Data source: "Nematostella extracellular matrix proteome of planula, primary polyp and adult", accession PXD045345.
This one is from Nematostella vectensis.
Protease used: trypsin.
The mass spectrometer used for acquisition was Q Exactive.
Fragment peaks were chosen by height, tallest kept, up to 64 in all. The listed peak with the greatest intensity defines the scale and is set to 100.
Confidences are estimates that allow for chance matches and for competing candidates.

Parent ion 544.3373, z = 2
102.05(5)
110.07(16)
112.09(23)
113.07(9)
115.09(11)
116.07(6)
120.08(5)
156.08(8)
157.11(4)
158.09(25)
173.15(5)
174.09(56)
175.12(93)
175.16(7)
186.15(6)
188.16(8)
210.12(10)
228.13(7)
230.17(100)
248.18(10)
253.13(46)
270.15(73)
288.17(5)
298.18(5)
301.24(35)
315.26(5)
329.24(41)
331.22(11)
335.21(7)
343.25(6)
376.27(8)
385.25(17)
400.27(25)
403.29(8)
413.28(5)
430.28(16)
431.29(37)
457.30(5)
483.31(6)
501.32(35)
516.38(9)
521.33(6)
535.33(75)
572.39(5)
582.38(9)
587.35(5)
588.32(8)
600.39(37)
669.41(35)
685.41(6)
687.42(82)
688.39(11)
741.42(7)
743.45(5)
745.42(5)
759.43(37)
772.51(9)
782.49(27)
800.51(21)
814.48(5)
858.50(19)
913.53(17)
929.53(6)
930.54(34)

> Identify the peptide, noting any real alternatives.
(+229.16)-VATVSLP(+15.99)R (fairly high, 90%)

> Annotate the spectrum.
y1 175.12 | y2 288.17 | y5 587.35 | y6 688.39 | y7 759.43 | b1 329.24 | b2 400.27 | b3 501.32 | b4 600.39 | b5 687.42 | b6 800.51 | y1-H2O 157.11 | y1-NH3 158.09 | y2-H2O 270.15 | y7-H2O 741.42 | b3-H2O 483.31 | b4-H2O 582.38 | b5-H2O 669.41 | b6-H2O 782.49 | a1 301.24 | a4 572.39 | a6 772.51 | parent-H2O²⁺ 535.33 | immonium R-NH3 112.09 | intact tag 230.17

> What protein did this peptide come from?
Trypsin (P00761, Sus scrofa), residues 108 to 115.

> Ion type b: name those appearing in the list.
b1, b2, b3, b4, b5 and b6.

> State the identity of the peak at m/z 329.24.
That's b1 at m/z 329.24, in other words the first residue (V), charge 1+.

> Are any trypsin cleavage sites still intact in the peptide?
It has none.